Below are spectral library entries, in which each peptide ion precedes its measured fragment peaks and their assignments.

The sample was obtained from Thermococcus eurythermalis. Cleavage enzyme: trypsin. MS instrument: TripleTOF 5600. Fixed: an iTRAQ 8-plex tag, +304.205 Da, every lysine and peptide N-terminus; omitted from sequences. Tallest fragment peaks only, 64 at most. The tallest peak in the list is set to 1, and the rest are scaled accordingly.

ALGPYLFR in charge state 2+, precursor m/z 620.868
136.073 <0.088> <immonium Y>
143.096 <0.056>
145.098 <0.059>
147.107 <0.046>
158.093 <0.043> <y1-17>
159.088 <0.040>
160.088 <0.040>
163.097 <0.106>
166.100 <0.062>
175.117 <0.192> <y1>
201.180 <0.186>
203.180 <0.041>
205.188 <0.044>
219.188 <0.094>
219.198 <0.050>
221.196 <0.059>
223.199 <0.050>
233.125 <0.047>
255.085 <0.043>
259.089 <0.046>
261.123 <0.043>
305.160 <0.043> <y2-17>
305.211 <0.124> <tag ion>
318.142 <0.039> <internal GPY>
348.256 <0.044> <a1>
376.245 <0.381> <b1>
404.284 <0.041>
418.296 <0.081>
435.281 <0.043>
451.318 <0.184>
461.325 <0.057> <a2>
475.314 <0.053>
489.324 <0.084> <b2>
502.256 <0.048>
546.347 <0.130> <b3>
546.366 <0.041>
632.316 <0.043>
695.367 <0.038> <y5>
695.408 <0.068>
735.387 <0.043> <y6-17>
752.391 <0.144>
752.412 <0.144> <y6>
753.404 <0.041>
778.478 <0.050>
806.447 <0.050> <b5>
806.486 <0.062>
848.459 <0.043> <y7-17>
865.474 <0.094> <y7>
865.504 <0.231>
919.544 <0.062> <b6>
936.529 <1.000>
936.590 <0.040>
937.501 <0.078>
937.576 <0.061>
1020.527 <0.062>
1022.559 <0.127>
1078.606 <0.050>
1080.618 <0.047>
1092.628 <0.106>
1094.620 <0.063>
1095.599 <0.053>
1096.651 <0.071>
1098.631 <0.115>
1240.737 <0.941>
Certainty: secure

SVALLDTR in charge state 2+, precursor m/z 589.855
136.074 <0.098>
141.093 <0.051>
143.103 <0.065>
145.104 <0.047>
147.107 <0.056>
158.092 <0.061> <y1-17>
160.086 <0.096>
163.097 <0.101>
166.100 <0.033>
175.117 <0.165> <y1>
201.085 <0.033>
201.182 <0.195>
203.182 <0.043>
219.192 <0.116>
221.193 <0.039>
232.142 <0.057>
258.146 <0.031>
259.138 <0.070> <y2-17>
276.166 <1.000> <y2>
305.216 <0.042>
317.199 <0.044>
362.222 <0.033>
362.240 <0.037>
374.226 <0.072>
374.247 <0.039>
376.241 <0.045>
392.243 <0.113> <b1>
392.258 <0.049>
451.317 <0.161>
491.308 <0.103> <b2>
562.330 <0.071>
562.351 <0.125> <b3>
566.278 <0.033>
567.290 <0.033>
600.327 <0.033> <y5-17>
675.419 <0.063>
675.438 <0.107> <b4>
684.406 <0.047>
688.372 <0.036>
688.405 <0.065> <y6>
688.421 <0.048>
720.366 <0.037>
761.431 <0.042>
787.463 <0.070> <y7>
787.485 <0.061>
788.523 <0.054> <b5>
813.452 <0.044>
874.460 <0.055>
874.498 <0.402>
874.533 <0.086>
875.486 <0.059>
884.469 <0.068>
903.513 <0.099>
903.548 <0.305> <b6>
903.578 <0.046>
958.512 <0.033>
960.518 <0.054>
1032.580 <0.043>
1032.626 <0.033>
1034.607 <0.073>
1036.601 <0.067>
1038.603 <0.050>
1160.693 <0.043>
1178.706 <0.589> <precursor>
Certainty: secure